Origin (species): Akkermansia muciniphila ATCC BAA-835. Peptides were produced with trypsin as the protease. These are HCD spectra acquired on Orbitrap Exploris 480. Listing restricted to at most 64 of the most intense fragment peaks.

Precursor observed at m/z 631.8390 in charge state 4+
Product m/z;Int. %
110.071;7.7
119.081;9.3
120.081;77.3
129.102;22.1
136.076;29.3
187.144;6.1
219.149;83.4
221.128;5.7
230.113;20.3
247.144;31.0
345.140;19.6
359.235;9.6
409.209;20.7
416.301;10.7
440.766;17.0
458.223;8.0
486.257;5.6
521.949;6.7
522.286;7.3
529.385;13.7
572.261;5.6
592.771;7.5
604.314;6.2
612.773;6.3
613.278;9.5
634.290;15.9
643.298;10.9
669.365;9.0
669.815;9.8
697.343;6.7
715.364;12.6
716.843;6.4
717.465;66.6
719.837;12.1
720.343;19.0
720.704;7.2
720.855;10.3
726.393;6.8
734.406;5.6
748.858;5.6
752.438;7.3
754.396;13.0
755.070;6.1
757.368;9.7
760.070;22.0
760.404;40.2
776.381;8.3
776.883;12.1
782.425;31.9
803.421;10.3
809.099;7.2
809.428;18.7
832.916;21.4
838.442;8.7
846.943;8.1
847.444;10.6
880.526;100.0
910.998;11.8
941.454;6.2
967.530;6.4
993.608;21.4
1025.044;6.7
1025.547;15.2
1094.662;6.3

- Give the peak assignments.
  416.301 = y(3) +LRK, 529.385 = y(4) +L, 717.465 = y(6) +ST, 359.235 = y(6)^2, 880.526 = y(7) +Y, 440.766 = y(7)^2, 993.608 = y(8) +L, 1094.662 = y(9) +T, 669.365 = y(11)^2 +EN, 782.425 = y(13)^2 +PE, 521.949 = y(13)^3, 846.943 = y(14)^2 +E, 910.998 = y(15)^2 +K, 967.530 = y(16)^2 +I, 1025.044 = y(17)^2 +D, 726.393 = y(18)^3 +Q, 760.070 = y(19)^3 +T, 809.099 = y(20)^3 +F, 247.144 = b(2) +VF, 129.102 = y(1)-18, 838.442 = y(14)-17^2, 757.368 = b(13)-18^2, 219.149 = a(2), 230.113 = int. TQ, 345.140 = int. TQD, 458.223 = int. TQDI, 486.257 = int. DIKE, 120.081 = imm. F, 136.076 = imm. Y, 522.286 = y(13)^3 isotope, 760.404 = y(19)^3 isotope, 809.428 = y(20)^3 isotope, 847.444 = y(14)^2 isotope, 1025.547 = y(17)^2 isotope

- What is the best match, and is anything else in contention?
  {"VFTQDIKEPEENTLYSTLLRK": "99%"}

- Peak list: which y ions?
  y3, y4, y6, y7, y8, y9, y11, y13, y14, y15, y16, y17, y18, y19 and y20.

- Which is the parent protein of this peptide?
  Disulfide bond chaperones of the HSP33 family-like protein (Amuc_1025, B2UQW6), residues 104 to 124.

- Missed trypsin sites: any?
  2 altogether: after K7 and R20.

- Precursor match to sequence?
  Calculated m/z 631.8378 implies an error of +1.9 ppm.